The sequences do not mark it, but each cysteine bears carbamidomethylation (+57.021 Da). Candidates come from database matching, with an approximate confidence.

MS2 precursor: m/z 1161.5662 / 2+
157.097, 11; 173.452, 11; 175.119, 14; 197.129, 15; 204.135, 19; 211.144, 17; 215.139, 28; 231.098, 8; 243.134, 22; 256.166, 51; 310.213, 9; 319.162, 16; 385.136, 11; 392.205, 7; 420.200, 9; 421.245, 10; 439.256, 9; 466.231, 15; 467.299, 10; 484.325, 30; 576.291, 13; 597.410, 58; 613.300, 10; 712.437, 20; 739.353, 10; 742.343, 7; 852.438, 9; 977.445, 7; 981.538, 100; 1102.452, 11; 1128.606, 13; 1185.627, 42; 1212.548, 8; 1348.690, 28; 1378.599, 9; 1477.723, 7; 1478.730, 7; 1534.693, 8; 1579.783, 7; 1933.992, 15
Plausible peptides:
  GVVLPAGGHGVYINMDEFFDGK (0.99)
PTMs: none; Molecular formula: C106H156N26O31S; Monoisotopic mass: 2321.1151 Da; Organism: Fusobacterium nucleatum; Measured neutral mass: 2321.118 Da; Residues the ladder does not order: G1-V2, P5-H9, G10-V11, Y12-I13, N14-D16, G21-K22
Peak assignments:
157.097, 11 "b2"; 173.452, 11 "n/a"; 175.119, 14 "n/a"; 197.129, 15 "n/a"; 204.135, 19 "y2"; 211.144, 17 "n/a"; 215.139, 28 "n/a"; 231.098, 8 "n/a"; 243.134, 22 "n/a"; 256.166, 51 "b3"; 310.213, 9 "internal VLP"; 319.162, 16 "y3"; 385.136, 11 "n/a"; 392.205, 7 "n/a"; 420.200, 9 "internal PAGGH"; 421.245, 10 "n/a"; 439.256, 9 "n/a"; 466.231, 15 "y4"; 467.299, 10 "n/a"; 484.325, 30 "n/a"; 576.291, 13 "n/a"; 597.410, 58 "n/a"; 613.300, 10 "y5"; 712.437, 20 "n/a"; 739.353, 10 "n/a"; 742.343, 7 "y6"; 852.438, 9 "n/a"; 977.445, 7 "y18++"; 981.538, 100 "n/a"; 1102.452, 11 "y9"; 1128.606, 13 "n/a"; 1185.627, 42 "n/a"; 1212.548, 8 "n/a"; 1348.690, 28 "n/a"; 1378.599, 9 "y11"; 1477.723, 7 "n/a"; 1478.730, 7 "n/a"; 1534.693, 8 "y13"; 1579.783, 7 "n/a"; 1933.992, 15 "n/a"

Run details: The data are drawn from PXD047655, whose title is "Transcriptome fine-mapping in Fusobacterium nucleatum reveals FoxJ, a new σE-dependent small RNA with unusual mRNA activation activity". The material is from Fusobacterium nucleatum subsp. nucleatum ATCC 23726. Protein cleavage by trypsin. Fragment spectra were generated by HCD and measured on Orbitrap Fusion.